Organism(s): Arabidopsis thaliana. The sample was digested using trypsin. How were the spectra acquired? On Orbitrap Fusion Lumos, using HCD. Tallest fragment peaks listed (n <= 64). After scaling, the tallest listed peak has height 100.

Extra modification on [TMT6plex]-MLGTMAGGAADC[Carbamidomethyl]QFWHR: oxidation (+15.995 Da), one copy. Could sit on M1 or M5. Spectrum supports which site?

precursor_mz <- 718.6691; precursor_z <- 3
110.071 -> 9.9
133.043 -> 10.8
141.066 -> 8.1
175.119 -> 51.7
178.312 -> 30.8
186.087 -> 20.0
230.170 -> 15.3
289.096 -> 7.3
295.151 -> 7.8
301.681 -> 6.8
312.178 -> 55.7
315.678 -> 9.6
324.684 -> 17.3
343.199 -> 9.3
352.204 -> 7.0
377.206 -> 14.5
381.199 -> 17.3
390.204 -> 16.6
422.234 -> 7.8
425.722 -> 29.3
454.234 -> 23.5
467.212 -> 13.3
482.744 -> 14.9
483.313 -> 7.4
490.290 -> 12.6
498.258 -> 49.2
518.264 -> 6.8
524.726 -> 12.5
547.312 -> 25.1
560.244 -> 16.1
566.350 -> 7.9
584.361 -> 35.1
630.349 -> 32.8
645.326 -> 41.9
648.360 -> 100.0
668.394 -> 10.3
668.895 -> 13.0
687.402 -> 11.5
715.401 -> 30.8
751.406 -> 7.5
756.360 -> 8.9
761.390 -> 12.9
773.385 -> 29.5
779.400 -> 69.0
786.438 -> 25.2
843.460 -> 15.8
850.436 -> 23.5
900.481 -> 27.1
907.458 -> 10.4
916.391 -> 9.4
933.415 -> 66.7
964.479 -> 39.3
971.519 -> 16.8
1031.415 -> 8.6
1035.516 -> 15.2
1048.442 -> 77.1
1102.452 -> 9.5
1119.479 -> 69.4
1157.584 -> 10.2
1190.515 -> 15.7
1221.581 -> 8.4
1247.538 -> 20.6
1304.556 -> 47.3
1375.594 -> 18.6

Modification site M1, peptide [TMT6plex]-M[Oxidation]LGTMAGGAADC[Carbamidomethyl]QFWHR. Ion(s) b1+ at 377.206, b3+ at 547.312 and b4+ at 648.360: match for M1, no match for M5.

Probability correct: 99%
Assignments: 175.119 y1+, 312.178 y2+, 498.258 y3+, 645.326 y4+, 773.385 y5+, 933.415 y6+, 467.212 y6++, 1048.442 y7+, 524.726 y7++, 1119.479 y8+, 560.244 y8++, 1190.515 y9+, 1247.538 y10+, 1304.556 y11+, 1375.594 y12+, 377.206 b1+, 490.290 b2+, 547.312 b3+, 648.360 b4+, 779.400 b5+, 850.436 b6+, 907.458 b7+, 964.479 b8+, 1035.516 b9+, 1221.581 b11+, 295.151 y2-NH3+, 756.360 y5-NH3+, 916.391 y6-NH3+, 1031.415 y7-NH3+, 1102.452 y8-NH3+, 483.313 b3-CH4SO+, 584.361 b4-CH4SO+, 630.349 b4-H2O+, 715.401 b5-CH4SO+, 761.390 b5-H2O+, 786.438 b6-CH4SO+, 843.460 b7-CH4SO+, 900.481 b8-CH4SO+, 971.519 b9-CH4SO+, 1157.584 b11-CH4SO+, 751.406 a5+, 186.087 internal AGG, 289.096 internal C[Carbamidomethyl]Q, 110.071 imm. H, 133.043 imm. C(cam), 230.170 cleaved tag